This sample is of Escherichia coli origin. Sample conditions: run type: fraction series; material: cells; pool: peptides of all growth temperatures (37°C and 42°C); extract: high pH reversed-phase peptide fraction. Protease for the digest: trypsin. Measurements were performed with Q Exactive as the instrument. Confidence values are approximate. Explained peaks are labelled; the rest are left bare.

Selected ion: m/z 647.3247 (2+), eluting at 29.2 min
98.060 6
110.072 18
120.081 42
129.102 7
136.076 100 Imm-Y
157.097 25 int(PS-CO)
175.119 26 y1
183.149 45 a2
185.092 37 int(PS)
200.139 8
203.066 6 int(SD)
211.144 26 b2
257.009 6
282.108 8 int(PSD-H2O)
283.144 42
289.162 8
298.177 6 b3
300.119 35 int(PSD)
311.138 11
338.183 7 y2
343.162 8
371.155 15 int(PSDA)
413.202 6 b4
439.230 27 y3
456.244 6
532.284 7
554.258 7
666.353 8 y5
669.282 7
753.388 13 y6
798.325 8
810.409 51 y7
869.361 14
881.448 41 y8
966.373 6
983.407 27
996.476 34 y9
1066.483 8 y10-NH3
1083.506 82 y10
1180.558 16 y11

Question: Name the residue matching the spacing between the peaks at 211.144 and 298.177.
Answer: Spacing 87.033 -> serine (S), residue mass 87.032.

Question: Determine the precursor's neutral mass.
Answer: 1292.635 Da, the result of (m/z minus 1.00728) times 2.

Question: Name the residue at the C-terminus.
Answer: Arginine [R].

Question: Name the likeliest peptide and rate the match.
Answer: LPSDAGSNITYR, probability 0.99